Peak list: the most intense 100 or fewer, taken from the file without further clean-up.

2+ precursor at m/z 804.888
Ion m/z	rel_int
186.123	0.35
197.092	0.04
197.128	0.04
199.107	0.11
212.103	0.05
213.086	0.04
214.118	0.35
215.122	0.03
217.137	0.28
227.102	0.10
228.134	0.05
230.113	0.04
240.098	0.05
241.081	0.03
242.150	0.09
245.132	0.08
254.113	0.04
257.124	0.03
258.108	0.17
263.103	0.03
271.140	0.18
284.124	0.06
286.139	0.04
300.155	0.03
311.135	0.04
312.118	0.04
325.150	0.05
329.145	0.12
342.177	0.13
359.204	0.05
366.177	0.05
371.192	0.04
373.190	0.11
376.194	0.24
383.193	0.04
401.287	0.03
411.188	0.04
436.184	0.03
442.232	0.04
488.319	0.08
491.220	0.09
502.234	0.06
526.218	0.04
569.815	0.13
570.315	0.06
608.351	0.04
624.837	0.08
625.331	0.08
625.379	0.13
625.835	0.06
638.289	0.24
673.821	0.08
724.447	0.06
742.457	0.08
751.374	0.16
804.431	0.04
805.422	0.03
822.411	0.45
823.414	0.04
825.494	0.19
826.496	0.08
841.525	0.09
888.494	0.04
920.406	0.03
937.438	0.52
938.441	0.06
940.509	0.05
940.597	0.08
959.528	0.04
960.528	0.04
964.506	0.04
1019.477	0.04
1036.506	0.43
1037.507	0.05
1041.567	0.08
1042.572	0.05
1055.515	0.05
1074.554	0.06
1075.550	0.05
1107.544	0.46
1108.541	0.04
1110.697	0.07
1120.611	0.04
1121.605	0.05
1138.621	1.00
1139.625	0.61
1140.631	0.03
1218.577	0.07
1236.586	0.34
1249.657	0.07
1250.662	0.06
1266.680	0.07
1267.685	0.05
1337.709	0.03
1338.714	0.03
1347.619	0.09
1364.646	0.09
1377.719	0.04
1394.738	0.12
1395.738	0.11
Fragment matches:
ion	m/z
a2	217.14
b2	245.13
int. AVD	286.14
int. EAV	300.16
int. QEA-H2O	311.14
int. QEA	329.15
int. LQE	371.19
b3	373.19
y3	376.19
int. LQEA	442.23
y4	491.22
b4	502.23
y5	638.29
y12-H2O²⁺	673.82
y6	751.37
y7	822.41
y7+i	823.41
y8-NH3	920.41
y8	937.44
y8+i	938.44
y9-NH3	1019.48
y9	1036.51
y9+i	1037.51
y10	1107.54
y10+i	1108.54
y11-H2O	1218.58
y11	1236.59
b12	1347.62
y12	1364.65
Putative IDs: {"MLQEAVDALFDNSR": "high, 99%"}
Chemical formula: C68H109N19O24S; Monoisotopic mass: 1607.7614 Da; Cleavages seen: 11 of 13; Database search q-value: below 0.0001; Source protein: DNA-directed RNA polymerase subunit beta' (rpoC, Q8KG14); Residues: 336-349; Precursor neutral mass: 1607.761 Da

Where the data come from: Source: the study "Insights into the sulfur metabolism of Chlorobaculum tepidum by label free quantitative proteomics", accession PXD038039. Derived from Chlorobaculum tepidum TLS. Sample conditions: material: whole cell lysate; time: 20 hours post incubation. Protease for the digest: trypsin. Fragment ions were generated by HCD.